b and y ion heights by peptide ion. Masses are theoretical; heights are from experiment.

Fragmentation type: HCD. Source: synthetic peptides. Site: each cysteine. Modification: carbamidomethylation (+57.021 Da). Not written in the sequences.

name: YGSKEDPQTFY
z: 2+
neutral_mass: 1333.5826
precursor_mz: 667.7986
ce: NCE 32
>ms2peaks
182.08	4199 y1,
221.09	2099 b2,
308.12	500 b3,
329.15	7001 y2,
340.65	200 b6^2,
389.17	800 b7^2,
430.20	600 y3,
436.22	700 b4,
453.20	1500 b8^2,
503.73	1800 b9^2,
558.26	200 y4,
565.26	1600 b5,
577.26	200 b10^2,
655.31	900 y5,
680.29	9999 b6,
777.34	1100 b7,
905.40	4099 b8,
1006.45	3999 b9,
1027.47	100 y8,
1114.51	300 y9,
1153.52	500 b10,
1171.53	400 y10

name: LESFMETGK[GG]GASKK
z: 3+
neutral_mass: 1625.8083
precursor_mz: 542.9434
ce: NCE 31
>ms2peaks
147.11	500 y1,
243.13	2600 b2,
275.21	200 y2,
330.17	200 b3,
362.24	300 y3,
395.23	200 y7^2,
433.28	100 y4,
445.76	500 y8^2,
490.30	1000 y5,
510.28	700 y9^2,
575.80	2400 y10^2,
649.33	1700 y11^2,
692.85	9999 y12^2,
732.44	200 y6,
757.37	3401 y13^2,
789.46	1100 y7,
890.51	1500 y8,
895.39	100 b8,
1019.55	1200 y9,
1150.59	600 y10

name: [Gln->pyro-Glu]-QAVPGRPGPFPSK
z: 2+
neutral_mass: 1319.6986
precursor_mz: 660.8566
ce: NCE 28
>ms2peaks
147.11	900 y1,
234.14	400 y2,
282.14	300 b3,
331.20	4799 y3,
478.27	100 y4,
520.29	9999 y10^2,
569.82	500 y11^2,
575.32	100 y5,
592.32	1200 b6,
729.39	1100 y7,
746.39	300 b8,
942.52	500 y9,
990.52	3798 b10,
1039.57	2099 y10,
1174.60	500 b12

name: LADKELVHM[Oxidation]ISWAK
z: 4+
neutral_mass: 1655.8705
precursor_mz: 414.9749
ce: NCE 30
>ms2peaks
147.11	9999 y1,
185.13	2197 b2,
218.15	5273 y2,
300.16	439 b3,
404.23	3405 y3,
428.25	549 b4,
444.72	5493 y7^2,
453.25	3296 y11^3,
453.76	1648 b8^2,
491.26	6811 y4,
491.59	3955 y12^3,
504.26	549 b13^3,
515.27	7802 y13^3,
527.27	2527 b9^2,
550.80	2746 y9^2,
557.29	3405 b5,
583.82	2527 b10^2,
604.35	4724 y5,
615.32	3845 y10^2,
670.38	879 b6,
679.37	3515 y11^2,
736.88	1428 y12^2,
751.38	3625 y6,
769.45	769 b7,
888.44	2197 y7,
987.51	769 y8

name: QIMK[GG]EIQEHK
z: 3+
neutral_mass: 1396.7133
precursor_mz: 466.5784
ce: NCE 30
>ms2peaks
147.11	5000 y1,
242.15	1300 b2,
271.14	3000 y4^2,
284.17	5600 y2,
327.68	2900 y5^2,
373.19	1200 b3,
392.20	900 y6^2,
413.21	2800 y3,
513.27	4399 y7^2,
541.27	9999 y4,
578.79	6098 y8^2,
626.31	900 b9^2,
635.33	1100 y9^2,
654.36	5800 y5,
783.40	5097 y6

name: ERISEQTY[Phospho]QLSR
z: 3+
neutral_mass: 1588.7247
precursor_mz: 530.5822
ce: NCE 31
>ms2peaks
175.12	3200 y1,
262.15	6601 y2,
286.15	1300 b2,
372.19	300 b6^2,
375.24	6601 y3,
399.24	1300 b3,
424.19	2199 y6^2,
486.27	5097 b4,
503.29	9999 y4,
615.31	7402 b5,
743.37	4799 b6,
746.32	7900 y5,
844.42	1400 b7,
847.37	6498 y6

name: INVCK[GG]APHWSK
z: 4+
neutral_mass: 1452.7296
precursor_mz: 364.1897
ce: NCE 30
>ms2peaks
147.11	3300 y1,
228.13	3000 b2,
234.14	4599 y2,
279.15	1000 y4^2,
327.20	1100 b3,
327.67	1899 y5^2,
363.19	1500 y6^2,
409.54	700 y9^3,
420.22	5698 y3,
484.26	900 y7^2,
557.28	3798 y4,
564.27	3000 y8^2,
613.81	800 y9^2,
654.34	9999 y5,
725.37	5800 y6,
967.51	700 y7